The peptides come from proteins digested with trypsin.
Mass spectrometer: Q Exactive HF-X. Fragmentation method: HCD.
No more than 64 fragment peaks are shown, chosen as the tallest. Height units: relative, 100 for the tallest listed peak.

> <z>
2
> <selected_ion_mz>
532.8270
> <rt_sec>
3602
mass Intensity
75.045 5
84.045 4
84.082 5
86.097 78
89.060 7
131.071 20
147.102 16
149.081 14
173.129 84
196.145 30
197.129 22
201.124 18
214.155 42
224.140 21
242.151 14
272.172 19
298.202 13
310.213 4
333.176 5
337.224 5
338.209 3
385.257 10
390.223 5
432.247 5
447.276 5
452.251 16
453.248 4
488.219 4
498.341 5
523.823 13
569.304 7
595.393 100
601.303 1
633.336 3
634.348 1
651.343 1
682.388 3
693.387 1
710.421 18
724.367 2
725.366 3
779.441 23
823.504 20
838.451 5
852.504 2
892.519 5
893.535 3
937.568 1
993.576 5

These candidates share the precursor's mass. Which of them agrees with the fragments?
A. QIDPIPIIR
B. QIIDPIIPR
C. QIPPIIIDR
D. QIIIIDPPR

Answer: B
Matches among the b and y ions: 3 for A, 8 for B, 2 for C and 4 for D.

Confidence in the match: 99%
Annotated peaks:
Q-NH3 immonium: 84.045
L/I immonium: 86.097
a2: 214.155
b2-H2O: 224.140
b2: 242.151
y2: 272.172
y5 2+: 298.202
b3-H2O: 337.224
b3-NH3: 338.209
y3: 385.257
b4-H2O: 452.251
y4: 498.341
prec-H2O 2+: 523.823
y5: 595.393
y6: 710.421
y7: 823.504